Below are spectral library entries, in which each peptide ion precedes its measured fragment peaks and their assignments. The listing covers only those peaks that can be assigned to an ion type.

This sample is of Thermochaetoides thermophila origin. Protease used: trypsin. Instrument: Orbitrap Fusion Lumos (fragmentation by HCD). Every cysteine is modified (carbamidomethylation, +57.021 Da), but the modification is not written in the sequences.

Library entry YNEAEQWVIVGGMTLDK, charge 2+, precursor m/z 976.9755
201.087 = 55 internal EA
244.093 = 145 internal NE
258.108 = 61 internal EQ
261.087 = 135 b2-NH3
262.140 = 187 y2
278.113 = 446 b2
315.130 = 120 internal NEA
329.146 = 83 internal AEQ
330.130 = 57 internal EAE
375.224 = 125 y3
390.129 = 120 b3-NH3
407.156 = 289 b3
414.214 = 70 internal QWV
444.174 = 89 internal NEAE
461.166 = 135 b4-NH3
476.271 = 225 y4
478.194 = 126 b4
607.236 = 99 b5
607.312 = 66 y5
664.333 = 200 y6
721.355 = 999 y7
735.296 = 65 b6
820.423 = 708 y8
904.347 = 68 b7-NH3
921.374 = 121 b7
933.507 = 881 y9
1003.418 = 65 b8-NH3
1020.440 = 108 b8
1032.575 = 733 y10
1218.654 = 650 y11
1329.685 = 178 y12-NH3
1346.712 = 243 y12
1475.754 = 220 y13
1546.790 = 152 y14
Match probability: 0.99

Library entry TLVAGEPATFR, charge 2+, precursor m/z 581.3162
187.071 = 39 internal GE
187.144 = 802 a2
197.128 = 38 b2-H2O
215.139 = 730 b2
228.134 = 38 internal VAG
258.108 = 38 internal AGE
314.207 = 161 b3
322.187 = 32 y2
357.178 = 33 internal VAGE
574.297 = 48 y5-NH3
591.325 = 541 y5
720.367 = 85 y6
777.388 = 633 y7
848.425 = 999 y8
947.492 = 751 y9
Match probability: 0.99

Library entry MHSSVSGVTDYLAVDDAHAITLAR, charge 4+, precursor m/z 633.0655
217.081 = 107 internal TD
251.102 = 87 internal DY-CO
269.106 = 153 b2
279.097 = 88 internal DY
380.144 = 71 internal TDY
391.237 = 153 y7^2
426.756 = 97 y8^2
460.286 = 146 y4
484.268 = 80 y9^2
541.783 = 193 y10^2
542.239 = 92 b5
573.372 = 205 y5
591.316 = 347 y11^2
626.835 = 999 y12^2
629.272 = 84 b6
644.408 = 354 y6
668.280 = 170 b7-H2O
683.377 = 430 y13^2
686.292 = 344 b7
764.908 = 150 y14^2
781.466 = 273 y7
785.360 = 264 b8
822.421 = 140 y15^2
852.504 = 120 y8
967.528 = 98 y9
1001.434 = 326 b10
1082.557 = 268 y10
1164.497 = 158 b11
1181.625 = 110 y11
1252.656 = 119 y12
Match probability: 0.99

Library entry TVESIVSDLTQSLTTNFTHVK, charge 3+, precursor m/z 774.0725
199.071 = 96 internal ES-H2O
201.123 = 999 b2
217.082 = 66 internal ES
229.118 = 98 internal VE
237.134 = 65 internal HV
246.182 = 113 y2
302.135 = 154 internal VSD
312.156 = 275 b3-H2O
316.151 = 131 internal VES
330.166 = 318 b3
383.238 = 149 y3
399.188 = 360 b4-H2O
417.199 = 223 b4
429.235 = 91 internal VESI
484.288 = 198 y4
512.273 = 145 b5-H2O
629.831 = 76 y11-NH3^2
631.359 = 103 y5
688.864 = 84 y12^2
745.401 = 212 y6
802.920 = 86 y14^2
846.444 = 461 y7
886.968 = 83 y16-H2O^2
895.971 = 243 y16^2
947.498 = 704 y8
996.029 = 109 y18^2
1051.538 = 72 y19-H2O^2
1060.576 = 389 y9
1147.616 = 731 y10
1258.650 = 164 y11-NH3
1275.674 = 324 y11
1376.724 = 423 y12
1604.833 = 88 y14
1691.868 = 186 y15
Match probability: 0.99

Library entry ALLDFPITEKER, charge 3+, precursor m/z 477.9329
183.149 = 168 internal PI-CO
185.128 = 293 b2
199.180 = 123 internal LL-CO
201.123 = 82 internal LD-CO
211.144 = 92 internal PI
227.175 = 75 internal LL
229.118 = 207 internal LD
376.186 = 47 internal LDF
388.219 = 51 y6^2
427.740 = 51 y7-H2O^2
432.256 = 92 y3
436.745 = 999 y7^2
501.273 = 37 y8-H2O^2
510.279 = 484 y8^2
556.309 = 150 b10-NH3^2
561.299 = 94 y4
567.792 = 170 y9^2
624.334 = 194 y10^2
662.346 = 580 y5
775.429 = 280 y6
872.482 = 997 y7
1019.549 = 107 y8
1134.574 = 75 y9
Match probability: 0.99

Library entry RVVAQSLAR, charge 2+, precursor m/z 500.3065
229.129 = 79 y2-NH3
368.726 = 104 b7-H2O^2
491.302 = 100 p-H2O^2
491.794 = 999 p-NH3^2
554.343 = 104 b5
641.376 = 151 b6
645.369 = 145 y6
726.464 = 101 a7
744.439 = 169 y7
754.461 = 203 b7
797.501 = 145 a8
825.497 = 292 b8
843.506 = 345 y8
Match probability: 0.99